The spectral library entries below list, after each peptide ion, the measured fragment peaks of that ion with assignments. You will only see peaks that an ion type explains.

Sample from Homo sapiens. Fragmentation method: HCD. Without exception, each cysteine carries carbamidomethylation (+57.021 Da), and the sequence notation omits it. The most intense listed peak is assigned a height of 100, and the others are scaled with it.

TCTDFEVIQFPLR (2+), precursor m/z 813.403
- [120.0804,75] (imm(F))
- [175.1187,56] (y1)
- [199.0712,11] (int. TD-H2O)
- [217.0816,10] (int. TD)
- [234.0900,21] (a2)
- [262.0849,100] (b2)
- [277.1170,11] (int. FE)
- [368.2289,17] (y3-NH3)
- [377.1104,19] (int. CTD)
- [385.2544,61] (y3)
- [478.1602,17] (b4)
- [515.2982,10] (y4-NH3)
- [532.3243,55] (y4)
- [660.3801,61] (y5)
- [773.4659,92] (y6)
- [872.5325,74] (y7)
- [1001.5751,84] (y8)
- [1148.6437,58] (y9)
- [1263.6703,38] (y10)
- [1364.7164,79] (y11)
Certainty: confident, 99%

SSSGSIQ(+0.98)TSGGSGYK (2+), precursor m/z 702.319
- [129.1026,14] (y1-H2O)
- [130.0865,8] (y1-NH3)
- [136.0759,37] (imm(Y))
- [145.0610,9] (int. SG)
- [147.0767,23] (a2)
- [147.1130,13] (y1)
- [157.0610,19] (b2-H2O)
- [173.1288,8] (int. SI-CO)
- [175.0716,28] (b2)
- [201.1239,7] (int. SI)
- [214.0823,11] (int. SSG-H2O)
- [232.0929,10] (int. SSG)
- [240.1344,7] (int. GSI-H2O)
- [244.0932,21] (b3-H2O)
- [258.1449,7] (int. GSI)
- [301.1147,19] (b4-H2O)
- [310.1769,7] (y2)
- [367.1983,8] (y3)
- [388.1470,18] (b5-H2O)
- [406.1569,10] (b5)
- [454.2293,10] (y4)
- [501.2365,6] (b6-H2O)
- [511.2514,9] (y5)
- [568.2739,22] (y6)
- [606.2802,10] (y13-H2O 2+)
- [655.3057,37] (y7)
- [756.3533,65] (y8)
- [867.3873,20] (y9-H2O)
- [885.3962,100] (y9)
- [998.4797,39] (y10)
- [1085.5132,23] (y11)
- [1142.5344,28] (y12)
- [1229.5634,19] (y13)
Certainty: confident, 99%

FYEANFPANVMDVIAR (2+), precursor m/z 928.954
- [136.0752,12] (imm(Y))
- [175.1189,5] (y1)
- [186.0869,2] (int. AN)
- [246.1549,5] (y2)
- [262.1175,2] (int. NF)
- [283.1430,27] (a2)
- [293.1127,7] (int. YE)
- [297.1187,5] (int. EAN-H2O)
- [311.1387,16] (b2)
- [315.1295,5] (int. EAN)
- [333.1546,2] (int. ANF)
- [359.2396,5] (y3)
- [364.1471,4] (int. YEA)
- [440.1813,9] (b3)
- [458.3066,10] (y4)
- [462.1987,3] (int. EANF)
- [511.2184,5] (b4)
- [543.2914,5] (y10 2+)
- [573.3367,6] (y5)
- [608.2315,7] (b5-NH3)
- [625.2609,4] (b5)
- [704.3771,9] (y6)
- [744.3337,2] (a6)
- [755.3041,2] (b6-NH3)
- [772.3215,8] (b6)
- [803.4481,4] (y7)
- [988.5242,4] (y9)
- [1068.5538,5] (y10-NH3)
- [1085.5745,100] (y10)
- [1232.6354,20] (y11)
- [1346.6847,16] (y12)
- [1417.7200,10] (y13)
- [1546.7701,2] (y14)
Certainty: confident, 99%

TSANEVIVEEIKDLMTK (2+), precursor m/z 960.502
- [147.1129,7] (y1)
- [171.0759,11] (b2-H2O)
- [186.0865,9] (int. AN)
- [216.0976,7] (int. NE-CO)
- [242.1112,13] (b3-H2O)
- [244.0920,14] (int. NE)
- [248.1590,34] (y2)
- [315.1282,13] (int. ANE)
- [343.1601,7] (int. NEV)
- [374.1633,12] (b4)
- [488.2501,9] (int. KDLM)
- [492.2830,28] (y4)
- [503.2088,38] (b5)
- [574.2839,12] (a6)
- [585.2522,34] (b6-NH3)
- [602.2736,37] (b6)
- [607.3116,15] (y5)
- [715.3550,14] (b7)
- [735.4059,11] (y6)
- [951.9780,36] (precursor-NH3 2+)
- [977.5281,30] (y8)
- [1106.5596,61] (y9)
- [1205.6361,92] (y10)
- [1318.7256,100] (y11)
- [1417.7921,41] (y12)
Certainty: confident, 99%

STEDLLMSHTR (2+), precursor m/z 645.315
- [110.0717,2] (imm(H))
- [158.0930,16] (y1-NH3)
- [161.0925,13] (a2)
- [171.0768,21] (b2-H2O)
- [175.1195,10] (y1)
- [189.0875,22] (b2)
- [227.0671,3] (int. ED-H2O)
- [229.1184,2] (int. DL)
- [231.0987,3] (int. TE)
- [245.0776,5] (int. ED)
- [276.1678,10] (y2)
- [300.1206,13] (b3-H2O)
- [318.1297,2] (b3)
- [346.1275,5] (int. TED)
- [358.1624,5] (int. EDL)
- [413.2267,16] (y3)
- [415.1462,10] (b4-H2O)
- [429.2377,4] (y7 2+)
- [433.1588,30] (b4)
- [500.2599,57] (y4)
- [518.2465,9] (a5)
- [528.2321,9] (b5-H2O)
- [542.2666,4] (y9-H2O 2+)
- [546.2440,11] (b5)
- [551.2740,9] (y9 2+)
- [613.2958,3] (y5-H2O)
- [631.3003,100] (y5)
- [636.3091,12] (precursor-H2O 2+)
- [744.3835,82] (y6)
- [857.4680,31] (y7)
- [972.4965,36] (y8)
- [1083.5277,3] (y9-H2O)
- [1101.5359,30] (y9)
Certainty: confident, 99%